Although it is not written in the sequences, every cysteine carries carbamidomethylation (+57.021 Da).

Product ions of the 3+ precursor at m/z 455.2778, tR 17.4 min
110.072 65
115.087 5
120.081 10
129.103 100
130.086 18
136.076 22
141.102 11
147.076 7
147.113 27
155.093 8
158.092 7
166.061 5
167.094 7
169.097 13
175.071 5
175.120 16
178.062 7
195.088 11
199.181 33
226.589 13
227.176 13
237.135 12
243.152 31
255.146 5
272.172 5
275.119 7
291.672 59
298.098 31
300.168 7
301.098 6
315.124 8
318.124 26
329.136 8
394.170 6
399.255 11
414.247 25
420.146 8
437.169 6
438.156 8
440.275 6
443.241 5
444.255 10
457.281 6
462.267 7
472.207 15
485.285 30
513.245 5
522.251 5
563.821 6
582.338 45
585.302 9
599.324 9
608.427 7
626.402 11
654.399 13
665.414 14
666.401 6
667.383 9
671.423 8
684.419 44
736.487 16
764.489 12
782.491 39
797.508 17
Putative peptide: SSLRPLKPAAAPR, probability 0.99
Mass error: +1.5 ppm | Explained intensity: 28% | Cleavages seen: 8 of 12 | Specificity: one end was not made by the enzyme
Annotated peaks:
| m/z | ion |
|---|---|
| 147.076 | a(2) |
| 158.092 | y(1)-NH3 |
| 175.071 | b(2) |
| 175.120 | y(1) |
| 255.146 | y(2)-NH3 |
| 272.172 | y(2) |
| 291.672 | y(6)^2 |
| 414.247 | y(4) |
| 440.275 | b(8)^2 |
| 444.255 | b(4) |
| 485.285 | y(5) |
| 582.338 | y(6) |
| 626.402 | a(6) |
| 654.399 | b(6) |
| 782.491 | b(7) |

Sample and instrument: Sample species: Arabidopsis thaliana. Sample details: strain: Col-0; genotype: wild type; treatment: 15N metabolic labelling. Digestion enzyme: trypsin. Instrument: Orbitrap Exploris 240, HCD.